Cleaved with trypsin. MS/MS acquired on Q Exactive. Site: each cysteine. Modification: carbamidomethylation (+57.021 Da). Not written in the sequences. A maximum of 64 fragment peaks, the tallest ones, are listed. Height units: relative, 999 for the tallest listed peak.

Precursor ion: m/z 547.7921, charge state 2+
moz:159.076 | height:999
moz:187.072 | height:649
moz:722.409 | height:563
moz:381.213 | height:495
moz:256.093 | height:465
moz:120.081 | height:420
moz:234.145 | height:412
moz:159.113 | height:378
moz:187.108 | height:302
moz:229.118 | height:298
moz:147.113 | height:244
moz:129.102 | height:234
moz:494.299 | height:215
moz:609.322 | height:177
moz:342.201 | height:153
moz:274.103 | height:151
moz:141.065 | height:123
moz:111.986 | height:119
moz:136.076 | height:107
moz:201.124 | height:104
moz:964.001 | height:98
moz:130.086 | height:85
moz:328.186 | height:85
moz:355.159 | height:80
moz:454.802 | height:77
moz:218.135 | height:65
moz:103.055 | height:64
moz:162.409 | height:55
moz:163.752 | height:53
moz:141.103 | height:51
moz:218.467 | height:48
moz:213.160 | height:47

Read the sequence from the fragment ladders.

The precursor ion at m/z 547.7921 carries charge 2+, so its neutral mass is 1093.570 Da.

y series, read from the C-terminus, starting from water plus a proton (19.018):
y1 147.113: +128.095 = K
y2 234.145: +87.032 = S
y3 381.213: +147.068 = F
y4 494.299: +113.086 = L/I
y5 609.322: +115.023 = D
y6 722.409: +113.087 = L/I
Delta (MH+ - last y): 372.17 = perhaps W + W

With a proton (1.007) as the starting point, the b ladder from the N-terminus reads:
b? 187.072: +186.065 = possibly W, or A + D, or E + G
b? 274.103: +87.031 = S

Given the precursor mass, the b ion at 274.103 and the y ion at 722.409 break bonds that are 99.07 apart: V

Reading, N- to C-terminus: [186.065]SVLDLFSK (unresolved stretches are given as masses). Any L could be I.

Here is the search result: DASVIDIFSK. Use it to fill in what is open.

186.065: DA, 186.064 by calculation
Total: 1093.566 Da calculated, 1093.570 Da from the precursor.

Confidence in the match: 99%
Assigned peaks: [(147.11, "y1 +K"), (234.15, "y2 +S"), (381.21, "y3 +F"), (494.30, "y4 +I"), (609.32, "y5 +D"), (722.41, "y6 +I"), (187.07, "b2 +DA"), (274.10, "b3 +S"), (129.10, "y1-H2O"), (130.09, "y1-NH3"), (256.09, "b3-H2O"), (355.16, "b4-H2O"), (159.08, "a2"), (159.11, "int(SV-CO)"), (187.11, "int(SV)"), (201.12, "int(ID-CO)"), (213.16, "int(VI)"), (229.12, "int(ID)"), (328.19, "int(VID)"), (342.20, "int(IDI)"), (120.08, "Imm-F")]